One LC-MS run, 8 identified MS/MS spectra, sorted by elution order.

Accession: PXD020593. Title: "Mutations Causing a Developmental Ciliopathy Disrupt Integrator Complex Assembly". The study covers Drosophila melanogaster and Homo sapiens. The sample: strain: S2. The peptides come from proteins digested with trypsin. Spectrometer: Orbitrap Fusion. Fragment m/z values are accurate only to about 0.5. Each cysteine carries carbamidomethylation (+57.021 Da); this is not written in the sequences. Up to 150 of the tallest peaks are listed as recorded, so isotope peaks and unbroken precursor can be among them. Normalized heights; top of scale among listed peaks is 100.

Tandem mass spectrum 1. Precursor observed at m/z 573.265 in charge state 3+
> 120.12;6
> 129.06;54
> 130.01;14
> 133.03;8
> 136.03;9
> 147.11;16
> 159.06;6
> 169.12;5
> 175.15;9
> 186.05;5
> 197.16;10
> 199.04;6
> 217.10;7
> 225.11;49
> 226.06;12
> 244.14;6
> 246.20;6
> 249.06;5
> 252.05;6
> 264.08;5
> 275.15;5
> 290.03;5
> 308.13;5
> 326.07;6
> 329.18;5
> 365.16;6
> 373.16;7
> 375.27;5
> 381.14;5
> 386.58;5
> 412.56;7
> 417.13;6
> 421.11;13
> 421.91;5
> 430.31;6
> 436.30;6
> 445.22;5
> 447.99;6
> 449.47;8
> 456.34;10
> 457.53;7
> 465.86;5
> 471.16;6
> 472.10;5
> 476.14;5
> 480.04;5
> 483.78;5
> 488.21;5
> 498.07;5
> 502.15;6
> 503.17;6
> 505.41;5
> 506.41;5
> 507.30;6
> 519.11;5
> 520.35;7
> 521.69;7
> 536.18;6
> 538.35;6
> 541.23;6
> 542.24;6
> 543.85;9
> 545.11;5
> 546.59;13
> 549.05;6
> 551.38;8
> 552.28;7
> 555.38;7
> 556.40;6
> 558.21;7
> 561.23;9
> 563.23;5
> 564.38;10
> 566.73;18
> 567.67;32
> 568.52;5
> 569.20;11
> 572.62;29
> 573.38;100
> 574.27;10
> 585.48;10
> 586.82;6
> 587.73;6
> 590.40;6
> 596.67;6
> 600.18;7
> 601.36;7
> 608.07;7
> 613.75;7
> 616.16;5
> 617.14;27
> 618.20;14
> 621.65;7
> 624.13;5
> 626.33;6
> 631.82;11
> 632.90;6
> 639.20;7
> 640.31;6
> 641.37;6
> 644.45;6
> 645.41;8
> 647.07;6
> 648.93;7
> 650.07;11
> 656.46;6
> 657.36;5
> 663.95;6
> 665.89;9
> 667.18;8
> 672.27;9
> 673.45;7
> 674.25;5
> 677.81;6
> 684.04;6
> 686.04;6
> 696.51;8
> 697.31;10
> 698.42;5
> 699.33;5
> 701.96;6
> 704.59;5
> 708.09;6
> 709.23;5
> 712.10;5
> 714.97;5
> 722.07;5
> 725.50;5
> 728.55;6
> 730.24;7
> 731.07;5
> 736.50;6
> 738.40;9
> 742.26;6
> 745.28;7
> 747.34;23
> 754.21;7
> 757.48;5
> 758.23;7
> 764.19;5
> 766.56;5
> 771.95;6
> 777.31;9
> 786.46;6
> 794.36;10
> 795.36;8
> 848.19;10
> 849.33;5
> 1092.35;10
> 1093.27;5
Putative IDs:
- SHTGDKPFACPVCNK, very strong
Calculated monoisotopic mass: 1716.7712 Da
Neutral mass: 1716.773 Da
Stretches of unproven order: S1-H2, G4-K6, P7-F8, P11-V12, C13-N14
Peak annotations:
| m/z | ion |
|---|---|
| 147.11 | y1+ |
| 421.11 | y3+ |
| 617.14 | y5+ |
| 777.31 | y6+ |
| 848.19 | y7+ |
| 1092.35 | y9+ |
| 747.34 | y13++ |
| 225.11 | b2+ |
| 326.07 | b3+ |
| 626.33 | b6+ |
| 471.16 | b9++ |
| 551.38 | b10++ |
| 786.46 | b14++ |
| 129.06 | y1-H2O+ |
| 120.12 | immonium F |
| 618.20 | y5+ 13C |
| 849.33 | y7+ 13C |
| 1093.27 | y9+ 13C |

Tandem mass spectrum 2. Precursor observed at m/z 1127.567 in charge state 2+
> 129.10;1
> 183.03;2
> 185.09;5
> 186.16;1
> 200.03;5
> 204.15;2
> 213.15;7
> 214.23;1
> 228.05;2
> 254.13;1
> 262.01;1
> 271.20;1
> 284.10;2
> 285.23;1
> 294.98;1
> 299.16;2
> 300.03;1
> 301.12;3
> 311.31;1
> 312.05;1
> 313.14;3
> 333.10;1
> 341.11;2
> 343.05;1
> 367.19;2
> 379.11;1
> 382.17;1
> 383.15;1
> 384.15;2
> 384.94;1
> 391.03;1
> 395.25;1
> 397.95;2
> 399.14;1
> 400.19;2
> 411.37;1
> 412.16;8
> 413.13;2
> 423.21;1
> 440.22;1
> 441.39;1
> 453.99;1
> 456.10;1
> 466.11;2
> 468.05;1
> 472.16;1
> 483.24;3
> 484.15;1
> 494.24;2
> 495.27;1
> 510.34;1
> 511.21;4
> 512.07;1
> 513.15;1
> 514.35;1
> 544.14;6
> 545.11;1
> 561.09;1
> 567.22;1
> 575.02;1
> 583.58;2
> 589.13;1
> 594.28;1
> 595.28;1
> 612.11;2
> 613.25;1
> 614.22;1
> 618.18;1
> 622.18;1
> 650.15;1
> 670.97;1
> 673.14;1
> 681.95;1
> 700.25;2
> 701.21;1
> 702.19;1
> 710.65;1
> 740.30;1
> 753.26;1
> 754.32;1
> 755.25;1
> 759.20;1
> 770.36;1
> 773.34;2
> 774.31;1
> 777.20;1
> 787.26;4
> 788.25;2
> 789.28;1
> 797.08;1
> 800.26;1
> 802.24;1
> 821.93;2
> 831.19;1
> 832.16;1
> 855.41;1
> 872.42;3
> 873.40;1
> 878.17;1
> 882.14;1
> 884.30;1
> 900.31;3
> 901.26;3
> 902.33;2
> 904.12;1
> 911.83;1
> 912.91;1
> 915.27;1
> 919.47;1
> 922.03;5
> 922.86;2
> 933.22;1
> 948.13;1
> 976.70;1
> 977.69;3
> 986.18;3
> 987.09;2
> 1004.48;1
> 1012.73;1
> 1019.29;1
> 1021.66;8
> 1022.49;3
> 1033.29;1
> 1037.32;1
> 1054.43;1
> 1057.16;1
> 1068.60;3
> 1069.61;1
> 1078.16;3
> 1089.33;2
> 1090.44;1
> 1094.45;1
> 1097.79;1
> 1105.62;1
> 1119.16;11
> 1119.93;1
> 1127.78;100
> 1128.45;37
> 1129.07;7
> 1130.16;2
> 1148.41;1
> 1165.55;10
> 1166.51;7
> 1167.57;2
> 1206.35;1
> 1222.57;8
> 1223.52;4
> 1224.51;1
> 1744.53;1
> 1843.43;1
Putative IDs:
- VLAQVTCEMGPPALSRPNEGK, very strong
Calculated monoisotopic mass: 2253.1246 Da
Neutral mass: 2253.119 Da
Stretches of unproven order: C7-E8, P12-A13, P17-N18
Peak annotations:
| m/z | ion |
|---|---|
| 204.15 | y2+ |
| 333.10 | y3+ |
| 544.14 | y5+ |
| 700.25 | y6+ |
| 787.26 | y7+ |
| 900.31 | y8+ |
| 1068.60 | y10+ |
| 1165.55 | y11+ |
| 1222.57 | y12+ |
| 821.93 | y15++ |
| 872.42 | y16++ |
| 922.03 | y17++ |
| 986.18 | y18++ |
| 1021.66 | y19++ |
| 1078.16 | y20++ |
| 213.15 | b2+ |
| 284.10 | b3+ |
| 412.16 | b4+ |
| 511.21 | b5+ |
| 901.26 | b8+ |
| 1089.33 | b10+ |
| 1054.43 | b20++ |
| 129.10 | y1-H2O+ |
| 770.36 | y7-NH3+ |
| 912.91 | y17-H2O++ |
| 395.25 | b4-NH3+ |
| 494.24 | b5-NH3+ |
| 594.28 | b6-H2O+ |
| 754.32 | b7-H2O+ |
| 755.25 | b7-NH3+ |
| 884.30 | b8-NH3+ |
| 185.09 | a2+ |
| 384.15 | a4+ |
| 483.24 | a5+ |
| 1004.48 | a9+ |
| 413.13 | b4+ 13C |
| 512.07 | b5+ 13C |
| 545.11 | y5+ 13C |
| 701.21 | y6+ 13C |
| 788.25 | y7+ 13C |
| 902.33 | b8+ 13C |
| 1069.61 | y10+ 13C |
| 1090.44 | b10+ 13C |
| 1166.51 | y11+ 13C |
| 1223.52 | y12+ 13C |

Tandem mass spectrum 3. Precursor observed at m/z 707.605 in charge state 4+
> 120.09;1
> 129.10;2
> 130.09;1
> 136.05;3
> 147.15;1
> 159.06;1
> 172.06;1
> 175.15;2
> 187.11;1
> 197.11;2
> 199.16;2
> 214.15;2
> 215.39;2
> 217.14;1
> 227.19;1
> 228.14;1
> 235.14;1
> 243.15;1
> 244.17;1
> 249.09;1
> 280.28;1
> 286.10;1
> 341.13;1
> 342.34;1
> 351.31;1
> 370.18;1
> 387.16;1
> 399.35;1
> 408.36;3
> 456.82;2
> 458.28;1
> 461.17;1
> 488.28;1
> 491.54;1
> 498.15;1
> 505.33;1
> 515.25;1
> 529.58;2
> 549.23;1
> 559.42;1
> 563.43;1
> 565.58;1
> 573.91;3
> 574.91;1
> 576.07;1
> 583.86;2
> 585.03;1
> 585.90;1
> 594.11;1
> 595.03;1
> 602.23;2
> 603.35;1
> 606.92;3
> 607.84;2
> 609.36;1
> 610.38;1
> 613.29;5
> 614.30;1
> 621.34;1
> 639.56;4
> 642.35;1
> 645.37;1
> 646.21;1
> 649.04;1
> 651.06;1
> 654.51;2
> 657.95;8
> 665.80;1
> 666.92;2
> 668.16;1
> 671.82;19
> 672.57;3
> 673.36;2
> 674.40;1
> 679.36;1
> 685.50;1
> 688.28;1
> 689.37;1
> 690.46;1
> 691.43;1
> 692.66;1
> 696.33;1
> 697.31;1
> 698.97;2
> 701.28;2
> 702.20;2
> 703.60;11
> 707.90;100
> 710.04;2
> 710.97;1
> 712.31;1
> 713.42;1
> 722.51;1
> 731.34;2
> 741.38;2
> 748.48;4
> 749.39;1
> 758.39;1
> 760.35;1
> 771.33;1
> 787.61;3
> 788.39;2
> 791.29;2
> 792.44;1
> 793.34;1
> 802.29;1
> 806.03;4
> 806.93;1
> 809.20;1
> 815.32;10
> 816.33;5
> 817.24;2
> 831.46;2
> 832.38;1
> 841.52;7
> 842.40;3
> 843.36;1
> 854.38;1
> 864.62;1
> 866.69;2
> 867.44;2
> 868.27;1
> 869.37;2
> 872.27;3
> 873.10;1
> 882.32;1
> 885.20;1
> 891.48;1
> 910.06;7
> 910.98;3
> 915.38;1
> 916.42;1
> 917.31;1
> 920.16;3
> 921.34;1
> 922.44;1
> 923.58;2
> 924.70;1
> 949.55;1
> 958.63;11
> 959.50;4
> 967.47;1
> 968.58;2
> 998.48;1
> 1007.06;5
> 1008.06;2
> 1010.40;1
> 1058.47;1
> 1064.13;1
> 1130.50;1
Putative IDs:
- GRPFGSVNPPHADSLEALYMEEVRR, very strong
Calculated monoisotopic mass: 2826.3871 Da
Neutral mass: 2826.391 Da
Stretches of unproven order: G1-R2, P3-F4, S14-E16, A17-L18, Y19-M20, E22-R24
Peak annotations:
| m/z | ion |
|---|---|
| 175.15 | y1+ |
| 559.42 | y4+ |
| 688.28 | y5+ |
| 583.86 | y9++ |
| 748.48 | y12++ |
| 806.03 | y13++ |
| 841.52 | y14++ |
| 910.06 | y15++ |
| 958.63 | y16++ |
| 1007.06 | y17++ |
| 671.82 | y17+++ |
| 872.27 | y23+++ |
| 214.15 | b2+ |
| 458.28 | b4+ |
| 515.25 | b5+ |
| 602.23 | b6+ |
| 701.28 | b7+ |
| 815.32 | b8+ |
| 408.36 | b8++ |
| 456.82 | b9++ |
| 573.91 | b11++ |
| 666.92 | b13++ |
| 831.46 | b16++ |
| 923.58 | b18++ |
| 197.11 | b2-NH3+ |
| 657.95 | b13-H2O++ |
| 120.09 | immonium F |
| 136.05 | immonium Y |
| 603.35 | b6+ 13C |
| 816.33 | b8+ 13C |

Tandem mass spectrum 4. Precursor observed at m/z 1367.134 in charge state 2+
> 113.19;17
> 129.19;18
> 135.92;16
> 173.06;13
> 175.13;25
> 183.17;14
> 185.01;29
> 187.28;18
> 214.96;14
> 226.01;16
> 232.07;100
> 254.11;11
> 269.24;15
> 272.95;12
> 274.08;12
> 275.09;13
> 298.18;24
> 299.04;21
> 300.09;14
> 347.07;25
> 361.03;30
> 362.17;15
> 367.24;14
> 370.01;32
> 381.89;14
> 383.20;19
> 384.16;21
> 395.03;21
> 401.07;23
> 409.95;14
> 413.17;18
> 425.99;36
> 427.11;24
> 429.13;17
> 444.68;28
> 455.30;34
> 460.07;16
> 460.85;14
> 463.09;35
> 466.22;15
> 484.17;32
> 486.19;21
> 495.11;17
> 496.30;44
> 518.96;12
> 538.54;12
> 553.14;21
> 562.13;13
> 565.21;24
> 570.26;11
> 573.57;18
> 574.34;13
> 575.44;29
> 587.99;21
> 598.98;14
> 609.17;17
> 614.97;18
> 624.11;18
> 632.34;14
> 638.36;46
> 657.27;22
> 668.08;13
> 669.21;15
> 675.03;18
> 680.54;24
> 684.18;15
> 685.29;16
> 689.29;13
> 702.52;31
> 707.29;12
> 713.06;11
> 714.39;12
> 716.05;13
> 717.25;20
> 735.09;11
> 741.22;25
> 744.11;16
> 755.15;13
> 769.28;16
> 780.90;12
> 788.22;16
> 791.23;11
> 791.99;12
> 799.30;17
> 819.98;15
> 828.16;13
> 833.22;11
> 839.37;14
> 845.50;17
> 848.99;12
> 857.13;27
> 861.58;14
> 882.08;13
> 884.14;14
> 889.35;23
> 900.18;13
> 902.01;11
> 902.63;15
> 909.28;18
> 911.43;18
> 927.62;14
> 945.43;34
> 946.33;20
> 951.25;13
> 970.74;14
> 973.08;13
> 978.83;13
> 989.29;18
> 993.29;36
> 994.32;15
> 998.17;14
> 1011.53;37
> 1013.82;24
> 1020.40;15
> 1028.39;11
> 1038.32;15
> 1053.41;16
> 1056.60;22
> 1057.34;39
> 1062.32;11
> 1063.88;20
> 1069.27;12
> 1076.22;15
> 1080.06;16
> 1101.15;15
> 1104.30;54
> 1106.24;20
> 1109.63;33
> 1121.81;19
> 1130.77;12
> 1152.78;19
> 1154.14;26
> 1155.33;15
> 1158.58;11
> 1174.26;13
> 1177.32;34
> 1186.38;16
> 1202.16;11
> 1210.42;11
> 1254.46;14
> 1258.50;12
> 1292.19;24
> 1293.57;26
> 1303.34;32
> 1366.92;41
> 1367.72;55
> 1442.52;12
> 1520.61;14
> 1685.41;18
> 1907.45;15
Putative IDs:
- LALNAGGSGSGAEQDLGMCGGQELLDGR, very strong
Calculated monoisotopic mass: 2732.2494 Da
Neutral mass: 2732.253 Da
Stretches of unproven order: L1-A2, N4-S8, G11-A12, E13-Q14, D15-M18, C19-Q22, E23-L24
Peak annotations:
| m/z | ion |
|---|---|
| 175.13 | y1+ |
| 232.07 | y2+ |
| 347.07 | y3+ |
| 460.07 | y4+ |
| 702.52 | y6+ |
| 1104.30 | y10+ |
| 1520.61 | y14+ |
| 889.35 | y16++ |
| 185.01 | b2+ |
| 298.18 | b3+ |
| 684.18 | b8+ |
| 741.22 | b9+ |
| 828.16 | b10+ |
| 685.29 | y6-NH3+ |
| 395.03 | b4-NH3+ |
| 466.22 | b5-NH3+ |
| 384.16 | a4+ |
| 455.30 | a5+ |

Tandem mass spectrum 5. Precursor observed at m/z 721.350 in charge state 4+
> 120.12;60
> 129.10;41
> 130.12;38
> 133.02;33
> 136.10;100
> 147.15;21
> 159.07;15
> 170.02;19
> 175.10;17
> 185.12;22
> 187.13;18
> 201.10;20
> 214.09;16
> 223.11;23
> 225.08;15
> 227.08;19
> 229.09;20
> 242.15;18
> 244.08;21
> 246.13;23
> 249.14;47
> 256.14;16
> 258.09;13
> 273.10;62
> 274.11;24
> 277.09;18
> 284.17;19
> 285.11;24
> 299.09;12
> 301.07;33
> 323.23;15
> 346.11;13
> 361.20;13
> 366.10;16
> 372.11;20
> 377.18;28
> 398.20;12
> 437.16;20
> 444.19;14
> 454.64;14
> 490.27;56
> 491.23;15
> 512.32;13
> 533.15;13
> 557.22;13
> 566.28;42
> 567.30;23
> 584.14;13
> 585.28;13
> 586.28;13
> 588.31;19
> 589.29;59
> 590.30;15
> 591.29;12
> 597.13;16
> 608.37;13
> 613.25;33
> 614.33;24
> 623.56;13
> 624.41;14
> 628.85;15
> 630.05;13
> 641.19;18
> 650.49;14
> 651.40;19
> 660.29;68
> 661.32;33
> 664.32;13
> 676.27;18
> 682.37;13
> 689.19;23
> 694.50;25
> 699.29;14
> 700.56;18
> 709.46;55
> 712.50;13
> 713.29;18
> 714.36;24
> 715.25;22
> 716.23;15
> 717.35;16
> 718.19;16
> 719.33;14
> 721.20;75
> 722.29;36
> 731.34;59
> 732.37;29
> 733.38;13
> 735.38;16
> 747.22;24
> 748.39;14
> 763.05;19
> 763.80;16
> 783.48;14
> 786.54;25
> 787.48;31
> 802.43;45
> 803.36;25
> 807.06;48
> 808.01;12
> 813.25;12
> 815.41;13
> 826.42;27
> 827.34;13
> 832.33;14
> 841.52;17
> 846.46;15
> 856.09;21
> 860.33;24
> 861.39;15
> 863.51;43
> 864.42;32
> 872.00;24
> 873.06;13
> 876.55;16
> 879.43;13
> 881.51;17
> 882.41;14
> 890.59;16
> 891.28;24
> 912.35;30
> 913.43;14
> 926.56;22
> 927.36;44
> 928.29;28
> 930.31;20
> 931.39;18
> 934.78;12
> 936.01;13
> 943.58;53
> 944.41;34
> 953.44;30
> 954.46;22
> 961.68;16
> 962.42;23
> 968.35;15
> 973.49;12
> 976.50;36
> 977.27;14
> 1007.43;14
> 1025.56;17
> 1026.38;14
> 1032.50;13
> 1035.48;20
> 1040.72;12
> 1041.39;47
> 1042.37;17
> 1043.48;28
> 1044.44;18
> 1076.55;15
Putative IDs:
- NWADATSNVHHISAGFDQEAAAVLMAR, very strong
Calculated monoisotopic mass: 2881.3566 Da
Neutral mass: 2881.371 Da
Stretches of unproven order: N1-W2, D4-N8, H10-D17
Peak annotations:
| m/z | ion |
|---|---|
| 175.10 | y1+ |
| 246.13 | y2+ |
| 377.18 | y3+ |
| 490.27 | y4+ |
| 589.29 | y5+ |
| 660.29 | y6+ |
| 731.34 | y7+ |
| 802.43 | y8+ |
| 962.42 | y18++ |
| 301.07 | b2+ |
| 372.11 | b3+ |
| 860.33 | b8+ |
| 912.35 | b17++ |
| 976.50 | b18++ |
| 1041.39 | b19++ |
| 1076.55 | b20++ |
| 229.09 | y2-NH3+ |
| 714.36 | y7-NH3+ |
| 641.19 | b6-H2O+ |
| 273.10 | a2+ |
| 120.12 | immonium F |
| 159.07 | immonium W |
| 491.23 | y4+ 13C |
| 590.30 | y5+ 13C |
| 661.32 | y6+ 13C |
| 732.37 | y7+ 13C |
| 803.36 | y8+ 13C |
| 861.39 | b8+ 13C |

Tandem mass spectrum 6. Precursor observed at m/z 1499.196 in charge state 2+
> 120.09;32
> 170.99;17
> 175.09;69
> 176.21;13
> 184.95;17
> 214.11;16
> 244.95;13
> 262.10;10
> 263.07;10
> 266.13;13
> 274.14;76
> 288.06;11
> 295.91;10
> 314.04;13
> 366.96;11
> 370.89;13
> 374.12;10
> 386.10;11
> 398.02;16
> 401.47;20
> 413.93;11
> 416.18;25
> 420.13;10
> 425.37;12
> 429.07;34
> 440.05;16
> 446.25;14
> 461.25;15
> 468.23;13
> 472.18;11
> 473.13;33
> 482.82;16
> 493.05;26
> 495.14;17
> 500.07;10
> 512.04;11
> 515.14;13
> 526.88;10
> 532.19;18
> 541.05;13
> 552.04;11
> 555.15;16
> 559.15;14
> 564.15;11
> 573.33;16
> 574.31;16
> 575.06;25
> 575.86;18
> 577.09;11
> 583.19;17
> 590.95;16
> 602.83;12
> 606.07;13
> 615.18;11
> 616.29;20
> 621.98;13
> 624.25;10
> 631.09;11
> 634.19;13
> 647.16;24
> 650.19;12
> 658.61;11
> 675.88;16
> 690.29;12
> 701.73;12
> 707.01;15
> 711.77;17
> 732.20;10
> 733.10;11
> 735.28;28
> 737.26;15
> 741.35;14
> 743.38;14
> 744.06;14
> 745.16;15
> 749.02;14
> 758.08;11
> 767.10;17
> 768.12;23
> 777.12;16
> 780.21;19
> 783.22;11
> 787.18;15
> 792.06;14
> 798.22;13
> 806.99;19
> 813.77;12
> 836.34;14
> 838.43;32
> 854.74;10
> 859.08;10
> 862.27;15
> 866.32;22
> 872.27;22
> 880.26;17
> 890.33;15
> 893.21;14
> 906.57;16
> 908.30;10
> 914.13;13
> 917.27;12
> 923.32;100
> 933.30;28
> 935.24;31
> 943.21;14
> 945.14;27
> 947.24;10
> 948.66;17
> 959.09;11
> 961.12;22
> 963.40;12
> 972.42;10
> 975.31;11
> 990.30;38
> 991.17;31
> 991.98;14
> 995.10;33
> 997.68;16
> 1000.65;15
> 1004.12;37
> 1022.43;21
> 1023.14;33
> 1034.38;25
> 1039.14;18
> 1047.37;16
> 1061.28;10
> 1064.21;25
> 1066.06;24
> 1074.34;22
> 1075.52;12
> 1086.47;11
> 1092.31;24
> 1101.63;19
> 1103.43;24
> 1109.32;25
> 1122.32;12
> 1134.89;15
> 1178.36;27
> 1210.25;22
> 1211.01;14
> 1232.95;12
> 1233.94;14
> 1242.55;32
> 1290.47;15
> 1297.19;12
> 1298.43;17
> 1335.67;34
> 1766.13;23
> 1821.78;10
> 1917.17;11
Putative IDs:
- SPVCYSLQELLLCNCGLGPEGGSMLSR, strong
Calculated monoisotopic mass: 2996.3864 Da
Neutral mass: 2996.377 Da
Stretches of unproven order: S1-P2, V3-Q8, L12-G16, E20-G21, G22-L25
Peak annotations:
| m/z | ion |
|---|---|
| 175.09 | y1+ |
| 262.10 | y2+ |
| 650.19 | y6+ |
| 836.34 | y8+ |
| 933.30 | y9+ |
| 990.30 | y10+ |
| 1103.43 | y11+ |
| 184.95 | b2+ |
| 935.24 | b8+ |
| 1064.21 | b9+ |
| 1290.47 | b11+ |
| 1023.14 | y19-H2O++ |
| 266.13 | b3-H2O+ |
| 917.27 | b8-H2O+ |
| 1047.37 | b9-NH3+ |
| 991.17 | y10+ 13C |

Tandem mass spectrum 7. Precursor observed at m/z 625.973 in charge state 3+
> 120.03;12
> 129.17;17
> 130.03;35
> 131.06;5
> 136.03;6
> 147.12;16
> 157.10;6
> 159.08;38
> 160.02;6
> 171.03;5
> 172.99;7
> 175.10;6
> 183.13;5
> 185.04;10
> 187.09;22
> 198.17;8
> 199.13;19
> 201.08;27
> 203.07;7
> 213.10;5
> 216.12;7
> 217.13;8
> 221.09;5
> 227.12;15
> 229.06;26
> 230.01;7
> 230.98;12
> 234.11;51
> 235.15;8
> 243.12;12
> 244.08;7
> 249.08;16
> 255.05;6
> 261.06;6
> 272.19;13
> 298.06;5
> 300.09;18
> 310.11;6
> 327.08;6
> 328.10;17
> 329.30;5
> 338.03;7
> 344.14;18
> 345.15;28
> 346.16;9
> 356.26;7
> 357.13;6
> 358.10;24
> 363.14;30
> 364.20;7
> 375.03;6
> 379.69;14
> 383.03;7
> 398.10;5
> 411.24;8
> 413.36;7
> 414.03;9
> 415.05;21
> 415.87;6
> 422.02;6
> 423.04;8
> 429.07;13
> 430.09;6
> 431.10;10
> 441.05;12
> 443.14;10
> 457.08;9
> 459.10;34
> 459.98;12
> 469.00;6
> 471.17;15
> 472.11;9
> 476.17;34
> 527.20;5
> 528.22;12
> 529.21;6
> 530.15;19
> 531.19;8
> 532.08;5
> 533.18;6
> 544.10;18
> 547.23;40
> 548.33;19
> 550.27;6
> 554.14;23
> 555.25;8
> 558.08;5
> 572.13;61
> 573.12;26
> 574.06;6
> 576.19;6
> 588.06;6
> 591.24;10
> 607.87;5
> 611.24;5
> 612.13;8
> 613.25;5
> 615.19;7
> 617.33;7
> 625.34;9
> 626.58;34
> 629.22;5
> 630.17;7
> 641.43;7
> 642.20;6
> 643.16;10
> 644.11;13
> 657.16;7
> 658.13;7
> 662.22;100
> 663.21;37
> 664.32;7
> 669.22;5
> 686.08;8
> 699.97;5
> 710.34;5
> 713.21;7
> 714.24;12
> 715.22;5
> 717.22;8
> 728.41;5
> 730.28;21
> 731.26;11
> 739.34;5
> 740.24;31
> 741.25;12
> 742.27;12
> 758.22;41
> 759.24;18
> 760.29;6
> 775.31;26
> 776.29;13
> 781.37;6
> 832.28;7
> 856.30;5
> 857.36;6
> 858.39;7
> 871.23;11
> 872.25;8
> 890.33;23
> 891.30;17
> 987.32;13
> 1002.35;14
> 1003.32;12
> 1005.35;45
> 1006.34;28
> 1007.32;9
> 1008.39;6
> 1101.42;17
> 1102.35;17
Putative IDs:
- TPEMLWLDDLDALESK, very strong
Calculated monoisotopic mass: 1874.8972 Da
Neutral mass: 1874.897 Da
Stretches of unproven order: T1-P2
Peak annotations:
| m/z | ion |
|---|---|
| 147.12 | y1+ |
| 234.11 | y2+ |
| 363.14 | y3+ |
| 476.17 | y4+ |
| 547.23 | y5+ |
| 662.22 | y6+ |
| 775.31 | y7+ |
| 890.33 | y8+ |
| 1005.35 | y9+ |
| 199.13 | b2+ |
| 328.10 | b3+ |
| 459.10 | b4+ |
| 572.13 | b5+ |
| 758.22 | b6+ |
| 1101.42 | b9+ |
| 130.03 | y1-NH3+ |
| 530.15 | y5-NH3+ |
| 441.05 | b4-H2O+ |
| 554.14 | b5-H2O+ |
| 740.24 | b6-H2O+ |
| 171.03 | a2+ |
| 300.09 | a3+ |
| 431.10 | a4+ |
| 730.28 | a6+ |
| 159.08 | immonium W |
| 364.20 | y3+ 13C |
| 459.98 | b4+ 13C |
| 531.19 | y5-NH3+ 13C |
| 548.33 | y5+ 13C |
| 555.25 | b5-H2O+ 13C |
| 573.12 | b5+ 13C |
| 663.21 | y6+ 13C |
| 741.25 | b6-H2O+ 13C |
| 759.24 | b6+ 13C |
| 776.29 | y7+ 13C |
| 1006.34 | y9+ 13C |

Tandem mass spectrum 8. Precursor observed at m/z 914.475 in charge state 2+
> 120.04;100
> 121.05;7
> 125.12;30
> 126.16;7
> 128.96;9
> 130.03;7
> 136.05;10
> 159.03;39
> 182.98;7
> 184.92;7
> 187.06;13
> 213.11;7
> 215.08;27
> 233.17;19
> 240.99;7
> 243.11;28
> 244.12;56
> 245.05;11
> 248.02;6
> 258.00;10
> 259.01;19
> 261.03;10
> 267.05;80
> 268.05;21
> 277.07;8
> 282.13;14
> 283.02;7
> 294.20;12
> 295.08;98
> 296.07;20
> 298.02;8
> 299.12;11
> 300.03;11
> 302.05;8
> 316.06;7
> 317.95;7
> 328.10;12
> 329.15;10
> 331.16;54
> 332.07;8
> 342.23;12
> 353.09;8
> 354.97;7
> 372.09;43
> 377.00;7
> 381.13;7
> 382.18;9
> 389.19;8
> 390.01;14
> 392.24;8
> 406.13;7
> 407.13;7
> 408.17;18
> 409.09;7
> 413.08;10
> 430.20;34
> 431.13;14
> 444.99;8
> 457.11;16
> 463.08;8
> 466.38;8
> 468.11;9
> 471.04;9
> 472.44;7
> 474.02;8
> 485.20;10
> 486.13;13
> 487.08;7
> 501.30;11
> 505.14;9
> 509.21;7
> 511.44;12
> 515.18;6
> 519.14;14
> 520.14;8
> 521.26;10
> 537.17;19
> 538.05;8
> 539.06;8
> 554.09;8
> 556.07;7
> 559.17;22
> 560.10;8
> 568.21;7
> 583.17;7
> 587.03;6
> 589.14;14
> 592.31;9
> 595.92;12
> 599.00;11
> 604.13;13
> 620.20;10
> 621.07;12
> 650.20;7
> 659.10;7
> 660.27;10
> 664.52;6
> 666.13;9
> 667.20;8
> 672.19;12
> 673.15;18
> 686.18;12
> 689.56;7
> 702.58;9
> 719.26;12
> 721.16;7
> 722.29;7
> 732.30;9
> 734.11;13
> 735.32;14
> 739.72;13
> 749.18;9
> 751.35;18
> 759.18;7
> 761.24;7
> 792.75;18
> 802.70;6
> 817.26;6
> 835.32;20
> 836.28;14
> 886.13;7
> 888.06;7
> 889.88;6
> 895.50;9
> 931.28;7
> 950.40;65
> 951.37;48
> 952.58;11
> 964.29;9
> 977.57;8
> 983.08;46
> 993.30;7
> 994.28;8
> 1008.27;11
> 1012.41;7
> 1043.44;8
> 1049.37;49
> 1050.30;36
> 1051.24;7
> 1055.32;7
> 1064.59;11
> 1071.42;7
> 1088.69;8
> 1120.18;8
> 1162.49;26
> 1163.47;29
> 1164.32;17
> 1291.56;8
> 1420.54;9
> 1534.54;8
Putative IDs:
- FFLEELVDYIEVSPK, very strong
Calculated monoisotopic mass: 1826.9342 Da
Neutral mass: 1826.935 Da
Stretches of unproven order: P14-K15
Peak annotations:
| m/z | ion |
|---|---|
| 244.12 | y2+ |
| 331.16 | y3+ |
| 430.20 | y4+ |
| 559.17 | y5+ |
| 672.19 | y6+ |
| 835.32 | y7+ |
| 950.40 | y8+ |
| 1049.37 | y9+ |
| 1162.49 | y10+ |
| 1291.56 | y11+ |
| 1420.54 | y12+ |
| 295.08 | b2+ |
| 408.17 | b3+ |
| 537.17 | b4+ |
| 666.13 | b5+ |
| 993.30 | b8+ |
| 128.96 | y1-H2O+ |
| 277.07 | b2-H2O+ |
| 519.14 | b4-H2O+ |
| 761.24 | b6-H2O+ |
| 267.05 | a2+ |
| 509.21 | a4+ |
| 751.35 | a6+ |
| 136.05 | immonium Y |
| 409.09 | b3+ 13C |
| 431.13 | y4+ 13C |
| 538.05 | b4+ 13C |
| 560.10 | y5+ 13C |
| 836.28 | y7+ 13C |
| 951.37 | y8+ 13C |
| 1050.30 | y9+ 13C |